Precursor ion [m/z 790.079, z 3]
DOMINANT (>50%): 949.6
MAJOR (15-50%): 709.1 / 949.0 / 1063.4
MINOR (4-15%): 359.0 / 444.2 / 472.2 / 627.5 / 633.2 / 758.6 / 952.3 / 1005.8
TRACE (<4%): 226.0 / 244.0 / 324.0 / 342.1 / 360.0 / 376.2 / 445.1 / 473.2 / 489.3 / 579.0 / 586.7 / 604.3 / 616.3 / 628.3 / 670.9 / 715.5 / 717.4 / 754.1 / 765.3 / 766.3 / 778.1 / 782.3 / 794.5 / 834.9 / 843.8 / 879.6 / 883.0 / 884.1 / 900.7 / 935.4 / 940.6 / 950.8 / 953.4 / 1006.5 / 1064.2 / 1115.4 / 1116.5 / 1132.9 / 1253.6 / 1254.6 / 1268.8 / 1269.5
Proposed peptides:
#1 NEDIPNVAVYPHNGMIDLK(+229.16)	99%
Formula: C102[13C]4H167N26[15N]O32S
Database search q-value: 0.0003
Taxon: Homo sapiens
Precursor neutral mass: 2367.215 Da
Ions assigned: 949.0 y15^2, 709.1 y10^2 or y17^3, 1063.4 y17^2, 359.0 b3, 627.5 y9^2, 472.2 b4, 952.3 b9, 633.2 y15^3, 758.6 y11^2, 473.2 b4 iso1, 579.0 y8^2, 244.0 b2, 953.4 b9 iso1, 900.7 y14^2, 670.9 y16^3, 604.3 y3, 1253.6 y9, 360.0 b3 iso1, 1115.4 b10, 1254.6 y9 iso1, 1116.5 b10 iso1

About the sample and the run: Organism of origin: Homo sapiens. Digestion was done with trypsin. Instrument: Orbitrap Fusion; fragmentation: CID. Fragment m/z values are accurate only to about 0.5.